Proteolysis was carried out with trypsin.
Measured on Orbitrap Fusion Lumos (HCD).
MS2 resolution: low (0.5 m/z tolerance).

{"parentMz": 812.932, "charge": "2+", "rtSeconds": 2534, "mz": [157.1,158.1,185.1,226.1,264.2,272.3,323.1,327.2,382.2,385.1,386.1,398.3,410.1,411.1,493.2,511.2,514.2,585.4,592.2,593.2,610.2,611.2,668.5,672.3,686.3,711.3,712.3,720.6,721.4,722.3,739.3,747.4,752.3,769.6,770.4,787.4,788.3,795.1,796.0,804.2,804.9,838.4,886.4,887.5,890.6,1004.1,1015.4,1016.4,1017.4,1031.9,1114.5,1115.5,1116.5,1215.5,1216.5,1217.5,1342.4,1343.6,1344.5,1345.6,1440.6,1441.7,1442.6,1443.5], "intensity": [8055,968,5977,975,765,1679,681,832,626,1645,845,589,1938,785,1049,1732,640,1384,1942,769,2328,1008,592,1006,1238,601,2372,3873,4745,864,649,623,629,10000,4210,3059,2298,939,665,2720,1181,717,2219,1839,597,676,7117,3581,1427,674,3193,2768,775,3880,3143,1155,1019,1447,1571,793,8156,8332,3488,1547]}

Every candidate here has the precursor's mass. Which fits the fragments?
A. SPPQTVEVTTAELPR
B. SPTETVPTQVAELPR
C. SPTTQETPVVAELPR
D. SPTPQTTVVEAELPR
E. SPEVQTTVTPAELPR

The answer is A.

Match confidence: firm, 99%
Matched peaks: a2 at 157.1 | b2 at 185.1 | b3-H2O at 264.2 | a4 at 382.2 | y3 at 385.1 | b4 at 410.1 | b5-H2O at 493.2 | b5 at 511.2 | y4 at 514.2 | y5 at 585.4 | b6-H2O at 592.2 | b6 at 610.2 | b6 isotope at 611.2 | y12++ at 672.3 | y6 at 686.3 | a7 at 711.3 | b7 at 739.3 | y14++ at 769.6 | y7 at 787.4 | parent-H2O++ at 804.2 | b8 at 838.4 | y8 at 886.4 | y9 at 1015.4 | y9 isotope at 1016.4 | y10 at 1114.5 | y10 isotope at 1115.5 | y11 at 1215.5 | y11 isotope at 1216.5 | y12 at 1343.6 | y13 at 1440.6 | y13 isotope at 1441.7